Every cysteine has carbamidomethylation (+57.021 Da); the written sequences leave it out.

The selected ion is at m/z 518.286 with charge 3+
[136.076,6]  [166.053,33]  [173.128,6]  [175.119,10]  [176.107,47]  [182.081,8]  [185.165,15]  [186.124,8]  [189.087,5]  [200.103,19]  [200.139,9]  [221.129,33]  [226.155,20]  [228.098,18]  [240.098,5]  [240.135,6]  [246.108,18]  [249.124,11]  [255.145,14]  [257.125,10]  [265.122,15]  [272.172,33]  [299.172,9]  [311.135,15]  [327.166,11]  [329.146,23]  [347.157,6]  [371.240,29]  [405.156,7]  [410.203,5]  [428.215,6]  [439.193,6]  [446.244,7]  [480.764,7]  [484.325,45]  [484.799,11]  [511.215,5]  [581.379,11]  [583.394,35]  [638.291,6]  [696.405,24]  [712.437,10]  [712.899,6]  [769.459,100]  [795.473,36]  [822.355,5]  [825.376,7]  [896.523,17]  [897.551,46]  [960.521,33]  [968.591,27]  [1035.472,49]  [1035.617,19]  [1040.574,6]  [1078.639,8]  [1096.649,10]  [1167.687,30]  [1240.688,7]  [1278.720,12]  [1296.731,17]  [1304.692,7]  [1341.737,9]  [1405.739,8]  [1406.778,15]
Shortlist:
1. GAQEAQAKGEVIVPR [secure]
Chemical formula: C66H113N21O22 | Theoretical neutral mass: 1551.8369 Da | Intensity explained: 51% | Taxon: Caenorhabditis elegans | Precursor neutral mass: 1551.836 Da | Cleavage: one end was not made by the enzyme | Order taken from the database: G1-A2
Fragment assignments: 175.119 [y1+], 272.172 [y2+], 371.240 [y3+], 186.124 [y3++], 484.325 [y4+], 583.394 [y5+], 712.437 [y6+], 769.459 [y7+], 897.551 [y8+], 968.591 [y9+], 484.799 [y9++], 1096.649 [y10+], 1167.687 [y11+], 1296.731 [y12+], 712.899 [y13++], 257.125 [b3+], 255.145 [y2-NH3+], 1078.639 [y10-H2O+], 1278.720 [y12-H2O+], 1406.778 [y13-H2O+], 240.098 [b3-NH3+], 439.193 [b5-H2O+], 638.291 [b7-H2O+], 200.103 [int. AQ], 200.139 [int. AK], 311.135 [int. AQE-H2O], 329.146 [int. AQE]

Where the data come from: Organism: Caenorhabditis elegans. Sample conditions: strain: syp-4::ha(ie29); gfp::cosa-1(meIs8); genotype: HA-tagged SYP-4, GFP-tagged COSA-1; material: meiotic nuclei from germline; time: young adult (48 hours after L1); medium: peptone-enriched nematode growth medium with E. coli OP50; treatment: bait: anti-HA antibody (SYP-4::HA); extract: anti-HA immunoprecipitation, in-gel digestion. The peptides result from digestion with chymotrypsin.